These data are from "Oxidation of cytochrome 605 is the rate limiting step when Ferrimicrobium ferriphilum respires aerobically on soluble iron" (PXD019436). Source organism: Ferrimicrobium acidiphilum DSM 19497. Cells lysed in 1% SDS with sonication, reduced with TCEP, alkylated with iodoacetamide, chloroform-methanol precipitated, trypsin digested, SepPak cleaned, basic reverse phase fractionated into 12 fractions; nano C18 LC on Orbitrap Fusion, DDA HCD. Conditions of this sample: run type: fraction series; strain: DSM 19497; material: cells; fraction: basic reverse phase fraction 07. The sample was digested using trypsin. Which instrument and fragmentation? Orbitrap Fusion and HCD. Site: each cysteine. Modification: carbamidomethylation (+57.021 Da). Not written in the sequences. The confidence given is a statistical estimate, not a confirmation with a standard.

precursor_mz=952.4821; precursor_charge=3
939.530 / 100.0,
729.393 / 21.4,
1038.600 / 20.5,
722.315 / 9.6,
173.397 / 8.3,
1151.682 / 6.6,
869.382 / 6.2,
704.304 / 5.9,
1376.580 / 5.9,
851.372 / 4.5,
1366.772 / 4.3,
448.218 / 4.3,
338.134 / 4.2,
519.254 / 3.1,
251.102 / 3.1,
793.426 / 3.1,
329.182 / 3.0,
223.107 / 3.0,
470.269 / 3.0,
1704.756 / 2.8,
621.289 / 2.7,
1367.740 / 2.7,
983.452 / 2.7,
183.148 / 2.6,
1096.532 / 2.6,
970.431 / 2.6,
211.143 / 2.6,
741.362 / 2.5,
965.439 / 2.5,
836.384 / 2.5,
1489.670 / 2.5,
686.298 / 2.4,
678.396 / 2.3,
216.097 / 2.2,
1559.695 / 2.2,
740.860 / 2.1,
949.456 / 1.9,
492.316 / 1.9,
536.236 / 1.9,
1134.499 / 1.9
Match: SYSPTWFTYNELSQLVPLPLAWDK
Conf.: confident, 99%
Modifications: none
Formula: C137H195N29O38
Calculated monoisotopic mass: 2854.4218 Da
Mass error: +0.9 ppm
Explained intensity: 85%
Protein's organism: Ferrimicrobium acidiphilum
Peak annotations: 448.22 (y3 +WDK) | 519.25 (y4 +A) | 729.39 (y6 +PL) | 939.53 (y8 +PL) | 470.27 (y8^2) | 1038.60 (y9 +V) | 1151.68 (y10 +L) | 1366.77 (y12 +SQ) | 251.10 (b2 +SY) | 338.13 (b3 +S) | 536.24 (b5 +PT) | 722.32 (b6 +W) | 869.38 (b7 +F) | 970.43 (b8 +T) | 1376.58 (b11 +YNE) | 1489.67 (b12 +L) | 1704.76 (b14 +SQ) | 704.30 (b6-18) | 851.37 (b7-18) | 223.11 (a2) | 183.15 (int. PL-28) | 211.14 (int. PL) | 216.10 (int. SQ) | 329.18 (int. LSQ) | 492.32 (int. PLPLA) | 678.40 (int. PLPLAW)